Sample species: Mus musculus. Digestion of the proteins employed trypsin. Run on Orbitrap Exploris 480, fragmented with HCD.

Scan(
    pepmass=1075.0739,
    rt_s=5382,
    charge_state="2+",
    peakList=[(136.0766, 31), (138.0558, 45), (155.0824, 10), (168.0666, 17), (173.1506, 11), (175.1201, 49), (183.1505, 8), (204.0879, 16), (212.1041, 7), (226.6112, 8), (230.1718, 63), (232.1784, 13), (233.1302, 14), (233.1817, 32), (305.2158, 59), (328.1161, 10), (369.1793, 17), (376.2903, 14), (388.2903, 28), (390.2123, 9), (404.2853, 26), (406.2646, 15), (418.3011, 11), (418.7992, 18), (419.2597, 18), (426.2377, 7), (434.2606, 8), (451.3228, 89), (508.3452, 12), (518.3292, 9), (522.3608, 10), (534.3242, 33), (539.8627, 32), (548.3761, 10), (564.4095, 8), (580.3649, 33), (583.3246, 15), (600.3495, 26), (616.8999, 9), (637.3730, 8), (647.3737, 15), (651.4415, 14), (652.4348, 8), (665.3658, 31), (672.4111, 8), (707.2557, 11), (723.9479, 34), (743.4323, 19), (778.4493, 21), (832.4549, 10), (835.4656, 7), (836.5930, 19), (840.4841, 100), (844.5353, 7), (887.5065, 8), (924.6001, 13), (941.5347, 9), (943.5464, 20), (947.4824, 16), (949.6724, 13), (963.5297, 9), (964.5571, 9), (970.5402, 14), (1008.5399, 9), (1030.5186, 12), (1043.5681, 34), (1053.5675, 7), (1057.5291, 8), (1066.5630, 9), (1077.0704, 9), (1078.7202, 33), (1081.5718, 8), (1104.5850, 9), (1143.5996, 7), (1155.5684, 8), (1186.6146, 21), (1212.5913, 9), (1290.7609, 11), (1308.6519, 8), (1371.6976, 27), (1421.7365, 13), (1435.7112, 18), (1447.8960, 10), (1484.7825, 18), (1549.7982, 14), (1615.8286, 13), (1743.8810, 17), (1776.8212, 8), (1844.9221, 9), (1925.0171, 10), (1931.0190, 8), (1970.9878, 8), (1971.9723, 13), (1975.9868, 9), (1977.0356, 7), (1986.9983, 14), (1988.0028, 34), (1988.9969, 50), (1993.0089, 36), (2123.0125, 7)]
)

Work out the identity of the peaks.
* 175.1201 = y1 +R
* 390.2123 = y3 +SQ
* 600.3495 = y5 +PL
* 970.5402 = y8 +ELQ
* 1186.6146 = y10 +SE
* 1371.6976 = y12 +GQ
* 1484.7825 = y13 +L
* 1615.8286 = y14 +M
* 1743.8810 = y16 +GA
* 406.2646 = b1 +(tmtpro)-T
* 534.3242 = b3 +GA
* 665.3658 = b4 +M
* 778.4493 = b5 +L
* 835.4656 = b6 +G
* 963.5297 = b7 +Q
* 1308.6519 = b10 +SEE
* 1421.7365 = b11 +L
* 1549.7982 = b12 +Q
* 583.3246 = y5-NH3
* 1081.5718 = y9-H2O
* 637.3730 = a4
* 1066.5630 = precursor-NH3^2
* 426.2377 = int QPLS
* 305.2158 = whole tag

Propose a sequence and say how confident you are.
(tmtpro)-TGAMLGQSEELQPLSQR - 99%

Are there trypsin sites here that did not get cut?
No missed cleavages.